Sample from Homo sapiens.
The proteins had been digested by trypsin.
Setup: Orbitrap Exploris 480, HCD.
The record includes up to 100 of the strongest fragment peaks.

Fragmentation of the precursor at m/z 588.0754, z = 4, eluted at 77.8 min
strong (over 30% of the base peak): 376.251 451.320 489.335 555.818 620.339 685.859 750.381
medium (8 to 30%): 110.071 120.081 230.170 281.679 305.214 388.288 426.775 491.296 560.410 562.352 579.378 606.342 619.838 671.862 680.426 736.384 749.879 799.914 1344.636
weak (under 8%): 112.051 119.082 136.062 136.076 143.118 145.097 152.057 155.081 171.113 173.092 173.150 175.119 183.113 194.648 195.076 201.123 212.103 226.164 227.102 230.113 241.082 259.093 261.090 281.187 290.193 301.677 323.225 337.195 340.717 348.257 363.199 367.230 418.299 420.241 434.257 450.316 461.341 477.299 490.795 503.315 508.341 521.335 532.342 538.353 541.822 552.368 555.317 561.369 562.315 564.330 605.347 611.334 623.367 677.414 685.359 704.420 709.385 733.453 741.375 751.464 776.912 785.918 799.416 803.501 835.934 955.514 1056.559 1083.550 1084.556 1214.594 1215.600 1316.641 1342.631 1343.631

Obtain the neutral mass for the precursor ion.
2348.272 Da, i.e. (m/z − 1.00728) × 4.

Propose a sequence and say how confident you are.
[TMTpro]-DK[TMTpro]EEEMEVATQK[TMTpro]
Estimated probability: 99%

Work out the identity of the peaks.
451.320 y1+; 226.164 y1++; 579.378 y2+; 290.193 y2++; 680.426 y3+; 340.717 y3++; 751.464 y4+; 420.241 b1+; 426.775 b2++; 491.296 b3++; 555.818 b4++; 620.339 b5++; 685.859 b6++; 750.381 b7++; 799.914 b8++; 561.369 y2-H2O+; 562.352 y2-NH3+; 281.679 y2-NH3++; 733.453 y4-H2O+; 367.230 y4-H2O++; 611.334 b5-H2O++; 741.375 b7-H2O++; 143.118 internal VA-CO; 145.097 internal AT-CO; 155.081 internal AT-H2O; 171.113 internal VA; 173.092 internal AT; 212.103 internal TQ-H2O; 230.113 internal TQ; 241.082 internal EE-H2O; 259.093 internal EE; 261.090 internal EM; 305.214 whole tag

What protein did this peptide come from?
Serine/threonine-protein kinase MRCK beta (CDC42BPB, Q9Y5S2), residues 600 to 611.

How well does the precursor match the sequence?
theoretical_mz=588.0752; error=+0.4 ppm.

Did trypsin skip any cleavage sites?
n = 1; after K2.

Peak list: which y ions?
y1, y2, y3 and y4.